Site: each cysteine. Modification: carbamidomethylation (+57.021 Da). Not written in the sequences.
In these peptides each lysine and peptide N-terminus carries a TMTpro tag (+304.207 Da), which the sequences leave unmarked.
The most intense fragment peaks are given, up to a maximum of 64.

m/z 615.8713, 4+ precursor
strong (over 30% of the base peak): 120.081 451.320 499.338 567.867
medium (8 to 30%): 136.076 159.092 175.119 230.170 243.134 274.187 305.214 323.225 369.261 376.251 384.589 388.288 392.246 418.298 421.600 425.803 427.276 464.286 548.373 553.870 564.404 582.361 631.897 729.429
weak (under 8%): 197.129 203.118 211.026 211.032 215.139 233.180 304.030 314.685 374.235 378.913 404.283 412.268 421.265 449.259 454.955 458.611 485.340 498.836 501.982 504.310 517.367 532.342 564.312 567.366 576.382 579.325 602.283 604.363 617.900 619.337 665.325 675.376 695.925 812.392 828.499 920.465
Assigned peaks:
m/z 451.320: y1
m/z 582.361: y2
m/z 729.429: y3
m/z 828.499: y4
m/z 369.261: b1^2+
m/z 425.803: b2^2+
m/z 499.338: b3^2+
m/z 567.867: b4^2+
m/z 378.913: b4^3+
m/z 631.897: b5^2+
m/z 421.600: b5^3+
m/z 695.925: b6^2+
m/z 464.286: b6^3+
m/z 501.982: b7^3+
m/z 215.139: int LE-CO
m/z 243.134: int LE
m/z 120.081: imm. F
m/z 305.214: whole tag
Call: KIFHQQLEVFMK [0.99]
Modifications: only the fixed ones; Bonds covered: 11 of 11; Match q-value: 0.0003; Stretches of unproven order: none

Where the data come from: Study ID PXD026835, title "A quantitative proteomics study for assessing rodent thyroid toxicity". Derived from Rattus norvegicus. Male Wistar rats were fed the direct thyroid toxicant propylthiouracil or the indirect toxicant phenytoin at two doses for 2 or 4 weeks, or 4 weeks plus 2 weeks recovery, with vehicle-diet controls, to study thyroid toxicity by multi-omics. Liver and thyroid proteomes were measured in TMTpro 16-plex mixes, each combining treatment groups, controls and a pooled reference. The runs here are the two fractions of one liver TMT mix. The sample: strain: Wistar (RjHan:WI), male; material: liver; fraction: 2. Digestion protease: trypsin. Spectra from Q Exactive HF, fragmentation method HCD.